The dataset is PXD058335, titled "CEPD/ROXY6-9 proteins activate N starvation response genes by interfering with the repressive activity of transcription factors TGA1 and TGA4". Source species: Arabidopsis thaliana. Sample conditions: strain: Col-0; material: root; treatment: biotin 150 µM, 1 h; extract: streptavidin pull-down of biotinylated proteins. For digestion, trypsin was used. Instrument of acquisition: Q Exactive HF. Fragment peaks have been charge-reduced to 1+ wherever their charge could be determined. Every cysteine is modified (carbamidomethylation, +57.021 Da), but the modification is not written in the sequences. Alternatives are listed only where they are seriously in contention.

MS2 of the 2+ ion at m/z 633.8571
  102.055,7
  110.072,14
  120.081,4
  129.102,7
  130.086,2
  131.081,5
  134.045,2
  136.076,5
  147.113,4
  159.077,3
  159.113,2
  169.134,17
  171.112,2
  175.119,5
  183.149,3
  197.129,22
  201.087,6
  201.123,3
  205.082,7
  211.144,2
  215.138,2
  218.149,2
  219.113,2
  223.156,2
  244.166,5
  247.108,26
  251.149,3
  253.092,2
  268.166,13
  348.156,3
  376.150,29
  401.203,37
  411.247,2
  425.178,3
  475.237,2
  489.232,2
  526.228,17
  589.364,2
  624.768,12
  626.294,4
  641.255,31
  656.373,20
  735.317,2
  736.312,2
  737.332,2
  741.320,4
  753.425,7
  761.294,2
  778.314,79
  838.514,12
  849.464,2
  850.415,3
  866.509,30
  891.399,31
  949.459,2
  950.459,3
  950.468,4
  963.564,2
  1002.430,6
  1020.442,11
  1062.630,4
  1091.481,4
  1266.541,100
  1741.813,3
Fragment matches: 401.203: y4, 866.509: b9, 656.373: b7, 838.514: a9, 205.082: y2, 753.425: b8, 1062.630: b11, 963.564: b10, 134.045: y1
Proposed sequence: KIGAATNPIPVAD
Estimated confidence: 0.99
Formula: C56H95N15O18
Calculated monoisotopic mass: 1265.6980 Da
Precursor error: +1.3 ppm
Share of listed intensity explained: 18%
Bonds covered: 6 of 12
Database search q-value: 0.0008
Neutral mass: 1265.700 Da
Specificity: one end was not made by the enzyme
Order not shown by the fragments: K1-N7